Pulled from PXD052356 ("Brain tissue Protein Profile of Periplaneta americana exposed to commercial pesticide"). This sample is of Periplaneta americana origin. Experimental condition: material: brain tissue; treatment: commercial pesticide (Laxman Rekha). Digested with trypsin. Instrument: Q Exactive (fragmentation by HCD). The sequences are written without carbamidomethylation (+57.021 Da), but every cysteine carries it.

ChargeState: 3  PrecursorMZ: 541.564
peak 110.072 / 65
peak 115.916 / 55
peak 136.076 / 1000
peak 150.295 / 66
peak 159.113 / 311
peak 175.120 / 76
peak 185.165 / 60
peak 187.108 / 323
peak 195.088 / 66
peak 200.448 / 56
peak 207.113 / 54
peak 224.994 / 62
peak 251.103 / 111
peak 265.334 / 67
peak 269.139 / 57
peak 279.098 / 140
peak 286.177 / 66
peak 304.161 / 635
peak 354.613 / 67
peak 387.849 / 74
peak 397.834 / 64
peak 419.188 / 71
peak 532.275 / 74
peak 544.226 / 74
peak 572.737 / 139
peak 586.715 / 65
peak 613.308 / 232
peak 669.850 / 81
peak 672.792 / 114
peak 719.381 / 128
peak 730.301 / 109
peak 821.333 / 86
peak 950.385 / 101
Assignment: YDSLGHECELDER - 0.99
Mods: only the fixed ones | Calculated mass: 1621.6679 Da | Intensity explained: 60% | Measured neutral mass: 1621.670 Da
Explained peaks: 136.076 is immonium Y | 304.161 is y2 | 279.098 is b2 | 572.737 is y9++ | 672.792 is y11++ | 251.103 is a2 | 730.301 is y12++ | 950.385 is y7 | 821.333 is y6 | 175.120 is y1 | 532.275 is y4 | 544.226 is y8++ | 419.188 is y3 | 195.088 is int(GH) | 110.072 is immonium H